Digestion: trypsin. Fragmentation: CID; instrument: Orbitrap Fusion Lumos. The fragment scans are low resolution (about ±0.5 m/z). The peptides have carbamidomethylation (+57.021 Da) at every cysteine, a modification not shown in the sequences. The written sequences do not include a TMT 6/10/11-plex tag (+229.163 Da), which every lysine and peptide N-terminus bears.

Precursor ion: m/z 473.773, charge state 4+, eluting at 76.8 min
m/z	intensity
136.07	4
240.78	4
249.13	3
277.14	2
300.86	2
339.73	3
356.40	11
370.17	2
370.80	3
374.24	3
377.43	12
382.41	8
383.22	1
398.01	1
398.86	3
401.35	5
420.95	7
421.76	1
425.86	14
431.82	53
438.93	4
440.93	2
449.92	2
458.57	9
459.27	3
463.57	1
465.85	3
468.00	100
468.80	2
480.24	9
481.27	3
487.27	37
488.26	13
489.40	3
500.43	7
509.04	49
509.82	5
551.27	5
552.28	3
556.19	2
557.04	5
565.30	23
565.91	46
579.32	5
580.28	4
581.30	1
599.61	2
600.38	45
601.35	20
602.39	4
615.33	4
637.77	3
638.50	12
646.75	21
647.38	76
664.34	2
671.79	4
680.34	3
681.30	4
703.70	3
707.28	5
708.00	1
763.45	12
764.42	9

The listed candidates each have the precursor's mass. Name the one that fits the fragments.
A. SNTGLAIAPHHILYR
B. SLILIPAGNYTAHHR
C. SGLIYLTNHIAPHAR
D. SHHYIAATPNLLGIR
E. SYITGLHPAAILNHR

(C)
A count of matched b and y ions gives 6 for A, 2 for B, 22 for C, 6 for D and 5 for E.

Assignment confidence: 0.99
Interpreted peaks:
480.24: y4+
551.27: y5+ +A
401.35: y7++ +HI
458.57: y8++ +N
509.04: y9++ +T
565.30: y10++ +L
377.43: y10+++
646.75: y11++ +Y
431.82: y11+++
374.24: b2+ +SG
487.27: b3+ +L
600.38: b4+ +I
763.45: b5+ +Y
382.41: b5++
459.27: a3+
136.07: imm Y
481.27: y4+ isotope
488.26: b3+ isotope
601.35: b4+ isotope